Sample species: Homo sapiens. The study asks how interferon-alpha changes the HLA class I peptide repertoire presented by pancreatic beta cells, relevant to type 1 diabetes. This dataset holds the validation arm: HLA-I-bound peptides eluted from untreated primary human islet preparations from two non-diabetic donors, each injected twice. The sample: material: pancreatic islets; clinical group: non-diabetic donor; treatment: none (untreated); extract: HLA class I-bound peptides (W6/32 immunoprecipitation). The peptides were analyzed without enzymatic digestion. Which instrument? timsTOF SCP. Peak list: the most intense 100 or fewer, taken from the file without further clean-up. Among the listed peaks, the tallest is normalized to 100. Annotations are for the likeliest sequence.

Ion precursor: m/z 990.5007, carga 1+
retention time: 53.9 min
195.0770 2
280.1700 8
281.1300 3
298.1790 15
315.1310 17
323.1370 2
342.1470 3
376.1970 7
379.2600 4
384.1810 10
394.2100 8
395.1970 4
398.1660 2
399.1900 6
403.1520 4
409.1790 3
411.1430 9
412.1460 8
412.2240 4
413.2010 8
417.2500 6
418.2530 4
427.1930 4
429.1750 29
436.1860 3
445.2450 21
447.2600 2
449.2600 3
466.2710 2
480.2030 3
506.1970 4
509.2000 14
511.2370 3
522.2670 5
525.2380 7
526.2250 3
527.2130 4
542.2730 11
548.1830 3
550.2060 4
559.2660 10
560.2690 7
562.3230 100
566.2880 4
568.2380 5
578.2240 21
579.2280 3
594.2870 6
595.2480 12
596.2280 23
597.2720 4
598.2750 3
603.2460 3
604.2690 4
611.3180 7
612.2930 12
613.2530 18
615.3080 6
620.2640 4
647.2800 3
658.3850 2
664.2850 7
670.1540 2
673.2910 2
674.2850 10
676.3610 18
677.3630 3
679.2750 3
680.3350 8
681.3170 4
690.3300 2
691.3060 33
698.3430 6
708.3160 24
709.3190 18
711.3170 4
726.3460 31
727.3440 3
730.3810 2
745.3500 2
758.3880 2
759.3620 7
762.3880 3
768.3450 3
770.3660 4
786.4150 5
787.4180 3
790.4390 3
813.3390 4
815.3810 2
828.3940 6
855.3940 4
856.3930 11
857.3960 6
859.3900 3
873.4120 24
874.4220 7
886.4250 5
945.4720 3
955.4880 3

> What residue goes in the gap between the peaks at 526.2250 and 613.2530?
They sit 87.0280 apart, and that matches serine (S) (residue mass 87.0320).

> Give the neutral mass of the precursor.
989.493 Da, found by subtracting 1.00728 from the m/z and multiplying the difference by 1.

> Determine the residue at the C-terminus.
It is valine (V).

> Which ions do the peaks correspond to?
y5 = 562.3230, y6 +N = 676.3610, b3 +DAQ = 315.1310, b4 +N = 429.1750, b5 +P = 526.2250, b6 +S = 613.2530, b7 +L = 726.3460, b8 +F = 873.4120, y4-H2O = 447.2600, y7-H2O = 786.4150, b5-NH3 = 509.2000, b6-H2O = 595.2480, b6-NH3 = 596.2280, b7-H2O = 708.3160, b8-H2O = 855.3940, b8-NH3 = 856.3930, a7 = 698.3430, internal-PSL-H2O = 280.1700, internal-PSL = 298.1790, internal-NPSL = 412.2240, internal-QNPS = 427.1930, internal-PSLF = 445.2450, y6 isotope = 677.3630, b7-H2O isotope = 709.3190, b7 isotope = 727.3440, y7-H2O isotope = 787.4180, b8-NH3 isotope = 857.3960, b8 isotope = 874.4220

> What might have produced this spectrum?
DAQNPSLFV 99%

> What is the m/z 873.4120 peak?
Peak m/z 873.4120 -> b8: the first 8 residues (DAQNPSLF), charge 1+.

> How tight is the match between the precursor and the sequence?
The theoretical m/z is 990.4891, which gives an error of +11.7 ppm.

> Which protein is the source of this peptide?
V-type proton ATPase 21 kDa proteolipid subunit c'' (ATP6V0B, Q99437), residues 166 to 174.

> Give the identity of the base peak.
Peak m/z 562.3230 -> y5: the last 5 residues (PSLFV), charge 1+.